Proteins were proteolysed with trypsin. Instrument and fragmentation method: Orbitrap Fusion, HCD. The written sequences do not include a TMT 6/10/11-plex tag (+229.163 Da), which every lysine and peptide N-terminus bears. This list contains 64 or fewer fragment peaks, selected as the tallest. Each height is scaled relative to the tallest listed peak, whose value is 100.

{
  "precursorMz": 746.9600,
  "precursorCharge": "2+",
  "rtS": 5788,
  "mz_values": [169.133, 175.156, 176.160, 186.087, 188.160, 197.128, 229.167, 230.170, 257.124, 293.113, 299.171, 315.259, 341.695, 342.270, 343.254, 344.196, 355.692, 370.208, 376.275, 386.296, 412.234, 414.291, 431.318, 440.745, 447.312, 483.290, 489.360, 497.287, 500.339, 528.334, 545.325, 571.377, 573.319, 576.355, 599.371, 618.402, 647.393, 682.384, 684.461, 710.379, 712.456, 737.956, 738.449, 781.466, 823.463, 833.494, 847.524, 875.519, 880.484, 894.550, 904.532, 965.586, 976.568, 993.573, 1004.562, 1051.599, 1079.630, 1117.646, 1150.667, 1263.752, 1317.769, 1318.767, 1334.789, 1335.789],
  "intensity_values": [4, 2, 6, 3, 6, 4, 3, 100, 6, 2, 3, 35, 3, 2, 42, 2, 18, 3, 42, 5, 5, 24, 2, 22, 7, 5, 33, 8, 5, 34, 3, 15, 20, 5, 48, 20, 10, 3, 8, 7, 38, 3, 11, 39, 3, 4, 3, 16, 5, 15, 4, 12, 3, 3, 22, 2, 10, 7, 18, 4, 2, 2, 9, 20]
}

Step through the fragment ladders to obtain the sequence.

In neutral form, the 2+ precursor at m/z 746.9600 has a mass of 1491.905 Da.

y series, reading in from the C-terminus, initial value water plus a proton (19.018):
y1 376.275: +357.257 = K(+229.16)
y2 489.360: +113.085 = L/I
y3 618.402: +129.042 = E
y4 781.466: +163.064 = Y
y5 894.550: +113.084 = L/I
y6 965.586: +71.036 = A
y7 1079.630: +114.044 = N
y8 1150.667: +71.037 = A
End of the y ladder to MH+: 342.25 = L/I with the terminal +229.16

From the N-terminus, the b series, with one proton (1.007) as its origin:
b1 343.254: +342.247 = L/I with the terminal +229.16
b2 414.291: +71.037 = A
b3 528.334: +114.043 = N
b4 599.371: +71.037 = A
b5 712.456: +113.085 = L/I
b6 875.519: +163.063 = Y
b7 1004.562: +129.043 = E
b8 1117.646: +113.084 = L/I
Last b ion to whole peptide (MH+, less water): 357.26 = K(+229.16)

The peptide that matches is IANAIYELK, with a calculated mass of 1491.907 Da. Note that the steps do not separate L from I.

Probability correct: 99%
Fragment assignments:
| m/z | ion |
|---|---|
| 186.09 | int. AN |
| 230.17 | tag ion |
| 257.12 | int. ANA |
| 293.11 | int. YE |
| 299.17 | int. NAI |
| 315.26 | a1 |
| 343.25 | b1 |
| 370.21 | int. ANAI |
| 376.28 | y1 |
| 386.30 | a2 |
| 414.29 | b2 |
| 489.36 | y2 |
| 500.34 | a3 |
| 528.33 | b3 |
| 571.38 | a4 |
| 599.37 | b4 |
| 618.40 | y3 |
| 684.46 | a5 |
| 712.46 | b5 |
| 737.96 | prec-H2O 2+ |
| 738.45 | prec-NH3 2+ |
| 781.47 | y4 |
| 847.52 | a6 |
| 875.52 | b6 |
| 894.55 | y5 |
| 965.59 | y6 |
| 976.57 | a7 |
| 1004.56 | b7 |
| 1079.63 | y7 |
| 1117.65 | b8 |
| 1150.67 | y8 |
Probably co-isolated: GGTQHLGLPVFASVAEAK/3 at m/z 747.43, with y2 447.31, b4 573.32, y3 576.36, y4 647.39, b5 710.38, b6 823.46, y6 833.49, b7 880.48, y7 904.53, b8 993.57, y8 1051.60